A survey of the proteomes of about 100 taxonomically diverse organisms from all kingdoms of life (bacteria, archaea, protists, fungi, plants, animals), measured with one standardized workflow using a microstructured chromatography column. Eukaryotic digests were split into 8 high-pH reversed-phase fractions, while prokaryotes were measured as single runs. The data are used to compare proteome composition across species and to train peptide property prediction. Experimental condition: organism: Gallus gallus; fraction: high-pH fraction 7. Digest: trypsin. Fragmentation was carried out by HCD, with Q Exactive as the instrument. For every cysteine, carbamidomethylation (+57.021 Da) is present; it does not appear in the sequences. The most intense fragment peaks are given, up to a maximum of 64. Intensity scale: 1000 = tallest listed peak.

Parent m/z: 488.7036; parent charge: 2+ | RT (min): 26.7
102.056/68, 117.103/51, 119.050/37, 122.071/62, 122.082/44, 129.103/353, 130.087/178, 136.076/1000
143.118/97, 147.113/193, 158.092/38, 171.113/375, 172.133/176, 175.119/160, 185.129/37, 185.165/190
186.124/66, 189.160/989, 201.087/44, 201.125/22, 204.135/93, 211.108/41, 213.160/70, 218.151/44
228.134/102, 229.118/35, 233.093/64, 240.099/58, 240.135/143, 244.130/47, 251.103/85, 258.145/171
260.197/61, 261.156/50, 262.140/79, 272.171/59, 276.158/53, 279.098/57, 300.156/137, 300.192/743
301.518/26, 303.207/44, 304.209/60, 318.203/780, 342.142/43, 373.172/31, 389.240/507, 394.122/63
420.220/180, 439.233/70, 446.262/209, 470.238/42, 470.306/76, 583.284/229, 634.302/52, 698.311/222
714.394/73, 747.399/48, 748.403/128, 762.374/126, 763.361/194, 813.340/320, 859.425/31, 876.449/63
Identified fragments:
ion	m/z
y1	175.119
y4	420.220
y5	583.284
y6	698.311
y7	813.340
b2	279.098
b3	394.122
y1-NH3	158.092
a2	251.103
imm. Y	136.076
Call: YDDYGSTR (0.98)
Mods: none | Calculated monoisotopic mass: 975.3934 Da | Matched intensity: 24% | Backbone bonds with an ion: 5 of 7 | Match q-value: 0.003 | Precursor neutral mass: 975.393 Da